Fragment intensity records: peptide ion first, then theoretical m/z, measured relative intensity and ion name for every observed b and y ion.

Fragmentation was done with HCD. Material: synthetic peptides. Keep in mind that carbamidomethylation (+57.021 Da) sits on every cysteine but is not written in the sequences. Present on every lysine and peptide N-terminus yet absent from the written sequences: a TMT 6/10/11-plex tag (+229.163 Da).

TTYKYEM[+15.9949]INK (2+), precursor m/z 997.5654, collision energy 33
* ion 331.218: 41 <b1>
* ion 376.276: 100 <y1>
* ion 432.266: 30 <b2>
* ion 490.319: 81 <y2>
* ion 595.329: 27 <b3>
* ion 603.403: 29 <y3>
* ion 696.368: 16 <b7(2+)>
* ion 700.405: 18 <y7(2+)>
* ion 750.438: 26 <y4>
* ion 752.910: 14 <b8(2+)>
* ion 809.931: 16 <b9(2+)>
* ion 832.460: 22 <y9(2+)>
* ion 879.481: 20 <y5>
* ion 952.587: 72 <b4>
* ion 1042.544: 18 <y6>
* ion 1115.650: 34 <b5>
* ion 1244.693: 46 <b6>
* ion 1391.728: 16 <b7>

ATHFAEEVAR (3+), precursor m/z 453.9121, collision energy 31
* ion 175.119: 14 <y1>
* ion 246.156: 6 <y2>
* ion 270.161: 76 <b3(2+)>
* ion 301.207: 19 <b1>
* ion 343.695: 50 <b4(2+)>
* ion 345.224: 17 <y3>
* ion 379.213: 25 <b5(2+)>
* ion 402.255: 40 <b2>
* ion 443.735: 17 <b6(2+)>
* ion 474.267: 29 <y4>
* ion 479.741: 4 <y8(2+)>
* ion 508.256: 15 <b7(2+)>
* ion 539.314: 100 <b3>
* ion 603.310: 65 <y5>
* ion 674.347: 94 <y6>
* ion 821.415: 30 <y7>

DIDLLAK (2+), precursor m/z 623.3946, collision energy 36
* ion 345.197: 73 <b1>
* ion 376.276: 97 <y1>
* ion 447.313: 48 <y2>
* ion 458.281: 21 <b2>
* ion 560.397: 35 <y3>
* ion 573.308: 100 <b3>
* ion 673.481: 72 <y4>
* ion 686.392: 36 <b4>
* ion 788.508: 25 <y5>
* ion 799.476: 43 <b5>
* ion 870.513: 38 <b6>
* ion 901.592: 31 <y6>

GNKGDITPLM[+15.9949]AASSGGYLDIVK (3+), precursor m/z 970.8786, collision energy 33
* ion 287.192: 2 <b1>
* ion 376.276: 85 <y1>
* ion 379.750: 3 <b3(2+)>
* ion 401.235: 3 <b2>
* ion 408.261: 3 <b4(2+)>
* ion 465.774: 100 <b5(2+)>
* ion 475.344: 57 <y2>
* ion 522.316: 24 <b6(2+)>
* ion 572.840: 95 <b7(2+)>
* ion 588.428: 58 <y3>
* ion 621.366: 9 <b8(2+)>
* ion 669.877: 2 <y11(2+)>
* ion 677.908: 67 <b9(2+)>
* ion 703.455: 54 <y4>
* ion 751.426: 60 <b10(2+)>
* ion 758.492: 2 <b3>
* ion 778.913: 2 <y13(2+)>
* ion 786.945: 52 <b11(2+)>
* ion 815.514: 3 <b4>
* ion 816.539: 37 <y5>
* ion 822.463: 53 <b12(2+)>
* ion 865.979: 22 <b13(2+)>
* ion 883.982: 10 <y15(2+)>
* ion 909.495: 7 <b14(2+)>
* ion 930.541: 21 <b5>
* ion 934.505: 11 <y16(2+)>
* ion 966.517: 14 <b16(2+)>
* ion 979.603: 13 <y6>
* ion 1036.624: 15 <y7>
* ion 1043.625: 14 <b6>
* ion 1048.048: 9 <b17(2+)>
* ion 1048.561: 13 <y18(2+)>
* ion 1093.646: 30 <y8>
* ion 1104.590: 5 <b18(2+)>
* ion 1144.673: 38 <b7>
* ion 1162.104: 8 <b19(2+)>
* ion 1180.677: 23 <y9>
* ion 1218.646: 2 <b20(2+)>
* ion 1267.710: 29 <y10>
* ion 1338.747: 14 <y11>
* ion 1354.809: 6 <b9>
* ion 1409.784: 11 <y12>
* ion 1556.819: 2 <y13>
* ion 1572.882: 1 <b11>

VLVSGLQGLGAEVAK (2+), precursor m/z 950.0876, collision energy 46
* ion 329.239: 100 <b1>
* ion 376.276: 28 <y1>
* ion 442.323: 76 <b2>
* ion 447.313: 21 <y2>
* ion 541.391: 28 <b3>
* ion 546.381: 10 <y3>
* ion 628.423: 18 <b4>
* ion 675.424: 4 <y4>
* ion 685.445: 25 <b5>
* ion 746.461: 3 <y5>
* ion 798.529: 9 <b6>
* ion 803.482: 6 <y6>
* ion 926.587: 5 <b7>
* ion 973.588: 3 <y8>
* ion 983.609: 5 <b8>

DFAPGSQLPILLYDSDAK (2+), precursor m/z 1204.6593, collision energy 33
* ion 345.197: 25 <b1>
* ion 376.276: 17 <y1>
* ion 447.313: 63 <y2>
* ion 492.266: 40 <b2>
* ion 563.303: 100 <b3>
* ion 649.372: 41 <y4>
* ion 660.355: 5 <b4>
* ion 682.387: 2 <y10(2+)>
* ion 717.377: 6 <b5>
* ion 764.399: 14 <y5>
* ion 804.409: 11 <b6>
* ion 923.512: 9 <y15(2+)>
* ion 927.462: 23 <y6>
* ion 932.468: 33 <b7>
* ion 959.030: 2 <y16(2+)>
* ion 1040.546: 19 <y7>
* ion 1045.552: 48 <b8>
* ion 1142.604: 2 <b9>
* ion 1153.630: 14 <y8>
* ion 1255.688: 9 <b10>
* ion 1266.714: 3 <y9>
* ion 1363.767: 53 <y10>
* ion 1368.772: 8 <b11>
* ion 1476.851: 7 <y11>
* ion 1481.857: 5 <b12>
* ion 1604.910: 2 <y12>
* ion 1644.920: 1 <b13>
* ion 1691.942: 2 <y13>
* ion 1748.963: 1 <y14>
* ion 1759.947: 3 <b14>
* ion 1846.016: 10 <y15>
* ion 1846.979: 6 <b15>
* ion 1917.053: 1 <y16>
* ion 1962.006: 2 <b16>

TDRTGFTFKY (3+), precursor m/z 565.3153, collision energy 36
* ion 182.081: 12 <y1>
* ion 301.677: 26 <b3(2+)>
* ion 331.218: 10 <b1>
* ion 380.711: 6 <b5(2+)>
* ion 446.245: 42 <b2>
* ion 454.245: 6 <b6(2+)>
* ion 496.276: 9 <y6(2+)>
* ion 504.769: 11 <b7(2+)>
* ion 539.339: 88 <y2>
* ion 546.800: 9 <y7(2+)>
* ion 578.303: 6 <b8(2+)>
* ion 624.851: 60 <y8(2+)>
* ion 682.364: 12 <y9(2+)>
* ion 686.407: 100 <y3>
* ion 760.415: 70 <b5>
* ion 787.455: 71 <y4>
* ion 907.484: 8 <b6>
* ion 934.524: 11 <y5>
* ion 991.545: 44 <y6>
* ion 1008.531: 6 <b7>
* ion 1092.593: 27 <y7>
* ion 1155.600: 12 <b8>

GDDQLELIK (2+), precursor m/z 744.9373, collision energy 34
* ion 287.192: 6 <b1>
* ion 376.276: 82 <y1>
* ion 402.219: 37 <b2>
* ion 489.360: 30 <y2>
* ion 517.246: 100 <b3>
* ion 602.444: 30 <y3>
* ion 645.304: 24 <b4>
* ion 731.486: 21 <y4>
* ion 758.388: 20 <b5>
* ion 844.570: 10 <y5>
* ion 887.431: 36 <b6>
* ion 972.629: 29 <y6>
* ion 1000.515: 27 <b7>
* ion 1087.656: 12 <y7>
* ion 1113.599: 22 <b8>
* ion 1202.683: 3 <y8>